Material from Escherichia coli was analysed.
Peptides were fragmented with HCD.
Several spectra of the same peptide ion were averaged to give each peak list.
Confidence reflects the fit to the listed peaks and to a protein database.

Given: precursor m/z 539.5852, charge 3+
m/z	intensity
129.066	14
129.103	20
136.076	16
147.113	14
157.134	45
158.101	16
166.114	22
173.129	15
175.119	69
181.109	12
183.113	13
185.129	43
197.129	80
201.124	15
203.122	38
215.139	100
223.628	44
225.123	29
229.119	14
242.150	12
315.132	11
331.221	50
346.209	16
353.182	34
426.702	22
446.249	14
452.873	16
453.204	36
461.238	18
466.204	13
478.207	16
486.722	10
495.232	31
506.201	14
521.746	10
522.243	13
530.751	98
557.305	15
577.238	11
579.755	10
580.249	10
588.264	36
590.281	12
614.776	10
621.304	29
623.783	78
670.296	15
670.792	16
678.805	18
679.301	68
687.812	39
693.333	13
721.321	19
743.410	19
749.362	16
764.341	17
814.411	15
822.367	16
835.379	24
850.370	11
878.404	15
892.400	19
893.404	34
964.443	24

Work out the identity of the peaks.
215.139 a2; 530.751 y9(2+); 623.783 y11(2+); 175.119 y1; 679.301 y12-NH3(2+); 331.221 y2; 223.628 y3(2+); 687.812 y12(2+); 588.264 y10(2+); 353.182 b3-H2O; 495.232 y8(2+); 225.123 b2-H2O; 835.379 y7-NH3; 166.114 y2(2+); 426.702 y7(2+); 678.805 y12-H2O(2+); 764.341 y6-NH3; 136.076 Y immonium; 446.249 y3; 522.243 y9-NH3(2+); 242.150 int. LQ; 315.132 int. QAD; 486.722 y8-NH3(2+); 614.776 y11-H2O(2+); 579.755 y10-NH3(2+); 521.746 y9-H2O(2+); 580.249 y10-NH3(2+) 13C

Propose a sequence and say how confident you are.
ELQADAHAYGDDRR
Confidence: secure, 99%

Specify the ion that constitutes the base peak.
The signal at m/z 215.139 is annotated a2: the first 2 residues (EL), charge 1+, minus CO.

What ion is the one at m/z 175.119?
The annotation at m/z 175.119 is y1, which stands for the last residue (R), charge 1+.